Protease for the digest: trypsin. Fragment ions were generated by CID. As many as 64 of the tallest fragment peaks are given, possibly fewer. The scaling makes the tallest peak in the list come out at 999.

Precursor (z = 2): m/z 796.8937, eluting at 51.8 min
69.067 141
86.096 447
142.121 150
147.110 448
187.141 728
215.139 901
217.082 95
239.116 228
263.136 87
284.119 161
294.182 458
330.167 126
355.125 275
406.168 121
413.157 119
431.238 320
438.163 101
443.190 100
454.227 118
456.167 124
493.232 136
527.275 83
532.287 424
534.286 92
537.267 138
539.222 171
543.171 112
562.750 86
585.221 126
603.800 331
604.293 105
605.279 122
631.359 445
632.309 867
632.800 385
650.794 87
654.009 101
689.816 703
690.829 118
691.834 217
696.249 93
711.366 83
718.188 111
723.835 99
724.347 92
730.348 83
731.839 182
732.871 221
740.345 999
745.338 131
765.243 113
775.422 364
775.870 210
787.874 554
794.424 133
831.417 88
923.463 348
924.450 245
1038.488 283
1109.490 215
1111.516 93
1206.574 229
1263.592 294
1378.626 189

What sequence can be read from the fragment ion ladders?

The precursor m/z of 796.8937 at charge 2+ translates to a neutral mass of 1591.773 Da.

Reading the y ions from the C-terminus, with water plus a proton (19.018) as the start:
y1 147.110: +128.092 = K
y2 294.182: +147.072 = F
y3 431.238: +137.056 = H
y4 532.287: +101.049 = T
y5 631.359: +99.072 = V
y6 794.424: +163.065 = Y
y7 923.463: +129.039 = E
y8 1038.488: +115.025 = D
y10 1206.574: +168.086 = possibly A + P
y11 1263.592: +57.018 = G
y12 1378.626: +115.034 = D
Mass difference, last y ion to MH+: 214.15 = an unresolved gap

The b-ion series, read from the N-terminus, with a start of 1.007 (one proton):
b2 215.139: +214.132 = possibly L/I + T
b3 330.167: +115.028 = D

What the steps support is [214.132 Da]DG[168.086 Da]DEYVTHFK; they leave the rest open.

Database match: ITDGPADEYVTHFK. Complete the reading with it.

214.132 Da is IT, whose residues add up to 214.132.
168.086 Da is PA, whose residues add up to 168.090.
Peptide mass: 1591.752 Da (calculated).

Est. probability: 90%
Matched peaks: 740.345 is y13(2+) | 215.139 is b2 | 632.309 is y11(2+) | 187.141 is a2 | 689.816 is y12(2+) | 787.874 is p-H2O(2+) | 294.182 is y2 | 147.110 is y1 | 86.096 is imm(L/I) | 631.359 is y5 | 532.287 is y4 | 923.463 is y7 | 603.800 is y10(2+) | 431.238 is y3 | 1263.592 is y11 | 1038.488 is y8 | 1206.574 is y10 | 239.116 is int(TH) | 1378.626 is y12 | 731.839 is y13-NH3(2+) | 537.267 is b6-H2O | 493.232 is int(EYVT) | 794.424 is y6 | 330.167 is b3 | 723.835 is b13(2+) | 217.082 is int(TD) | 263.136 is int(YV)